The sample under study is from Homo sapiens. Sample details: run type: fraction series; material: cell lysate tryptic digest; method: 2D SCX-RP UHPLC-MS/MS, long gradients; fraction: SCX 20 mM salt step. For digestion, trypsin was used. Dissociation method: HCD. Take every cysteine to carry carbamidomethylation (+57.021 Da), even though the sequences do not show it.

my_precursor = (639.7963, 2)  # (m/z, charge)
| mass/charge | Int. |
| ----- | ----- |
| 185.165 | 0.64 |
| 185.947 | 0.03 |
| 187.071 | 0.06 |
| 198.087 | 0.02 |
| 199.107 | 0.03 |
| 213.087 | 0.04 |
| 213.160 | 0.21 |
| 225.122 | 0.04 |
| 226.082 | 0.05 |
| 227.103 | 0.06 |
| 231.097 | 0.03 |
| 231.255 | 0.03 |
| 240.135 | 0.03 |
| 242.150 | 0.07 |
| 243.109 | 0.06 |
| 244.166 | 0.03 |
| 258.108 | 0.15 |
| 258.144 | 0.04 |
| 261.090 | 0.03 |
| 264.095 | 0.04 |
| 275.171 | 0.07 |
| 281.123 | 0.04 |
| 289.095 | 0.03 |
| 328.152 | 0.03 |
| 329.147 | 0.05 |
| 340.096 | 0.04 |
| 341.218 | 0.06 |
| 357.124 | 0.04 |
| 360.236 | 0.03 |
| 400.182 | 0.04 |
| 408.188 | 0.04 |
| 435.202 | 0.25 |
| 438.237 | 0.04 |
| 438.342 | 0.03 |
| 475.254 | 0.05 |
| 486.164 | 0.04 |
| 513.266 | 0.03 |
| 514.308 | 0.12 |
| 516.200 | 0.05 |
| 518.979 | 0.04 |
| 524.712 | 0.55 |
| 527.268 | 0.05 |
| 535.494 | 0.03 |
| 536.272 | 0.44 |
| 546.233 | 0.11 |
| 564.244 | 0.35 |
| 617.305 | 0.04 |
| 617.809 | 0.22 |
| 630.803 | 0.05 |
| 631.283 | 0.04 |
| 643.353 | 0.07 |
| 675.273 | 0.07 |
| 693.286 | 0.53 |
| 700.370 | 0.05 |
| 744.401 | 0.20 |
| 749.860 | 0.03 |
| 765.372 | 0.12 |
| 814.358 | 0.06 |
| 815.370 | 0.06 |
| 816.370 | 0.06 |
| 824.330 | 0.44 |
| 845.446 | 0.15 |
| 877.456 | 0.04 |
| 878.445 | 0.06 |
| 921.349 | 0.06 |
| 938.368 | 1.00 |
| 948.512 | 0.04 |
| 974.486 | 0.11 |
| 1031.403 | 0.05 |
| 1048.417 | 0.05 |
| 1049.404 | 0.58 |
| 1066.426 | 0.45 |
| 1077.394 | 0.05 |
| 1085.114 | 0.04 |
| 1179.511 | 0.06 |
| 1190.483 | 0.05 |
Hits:
1. VLQNMEQ[+0.9840]CQK - 99%
Modifications: deamidation on Q7
Precursor mass error: +2.8 ppm
Matched intensity: 63%
Bonds covered: 8 of 9
Organism: Homo sapiens
Order taken from the database: Q9-K10
Fragment matches: 938.368: y7, 185.165: a2, 1049.404: y8-NH3, 524.712: y8-H2O++, 693.286: y5, 1066.426: y8, 824.330: y6, 564.244: y4, 435.202: y3, 213.160: b2, 546.233: y4-H2O, 242.150: internal-LQ, 675.273: y5-H2O, 275.171: y2, 341.218: b3, 243.109: internal-QN, 921.349: y7-NH3, 1179.511: y9, 1048.417: y8-H2O, 631.283: p-NH3++, 258.144: y2-NH3, 438.237: b4-NH3, 289.095: internal-CQ, 261.090: internal-ME